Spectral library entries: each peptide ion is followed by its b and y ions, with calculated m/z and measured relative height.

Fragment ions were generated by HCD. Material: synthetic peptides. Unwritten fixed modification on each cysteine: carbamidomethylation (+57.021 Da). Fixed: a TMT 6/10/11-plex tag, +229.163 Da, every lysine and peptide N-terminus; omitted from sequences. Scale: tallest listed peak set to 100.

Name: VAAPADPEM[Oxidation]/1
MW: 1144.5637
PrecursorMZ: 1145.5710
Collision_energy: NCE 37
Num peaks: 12
166.053 3 y1
295.096 2 y2
329.239 52 b1
392.149 18 y3
400.276 100 b2
471.313 83 b3
507.176 3 y4
568.366 6 b4
639.403 9 b5
675.265 3 y6
754.430 49 b6
980.525 1 b8

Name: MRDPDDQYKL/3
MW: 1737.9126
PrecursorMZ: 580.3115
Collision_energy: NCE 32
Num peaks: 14
259.160 1 b2^2
316.673 41 b3^2
422.713 38 b5^2
480.226 100 b6^2
489.360 13 y2
544.256 7 b7^2
554.298 1 y7^2
625.787 3 b8^2
632.339 3 b3
652.423 9 y3
780.482 28 y4
895.509 9 y5
959.445 2 b6
1107.588 8 y7

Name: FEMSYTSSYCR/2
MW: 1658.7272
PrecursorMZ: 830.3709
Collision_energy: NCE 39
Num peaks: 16
175.119 100 y1
335.150 14 y2
377.239 51 b1
498.213 9 y3
506.281 88 b2
585.245 12 y4
637.322 37 b3
672.277 21 y5
724.354 77 b4
773.325 13 y6
887.417 39 b5
936.388 11 y7
988.465 15 b6
1023.420 17 y8
1154.460 20 y9
1283.503 13 y10

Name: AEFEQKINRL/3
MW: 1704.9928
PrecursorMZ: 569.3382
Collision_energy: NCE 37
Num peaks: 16
132.102 3 y1
288.203 8 y2
301.207 17 b1
402.246 17 y3
430.250 41 b2
500.827 38 y6^2
515.330 9 y4
565.348 7 y7^2
577.318 29 b3
596.342 100 b6^2
638.882 45 y8^2
652.884 44 b7^2
703.404 18 y9^2
706.361 38 b4
709.906 52 b8^2
834.419 6 b5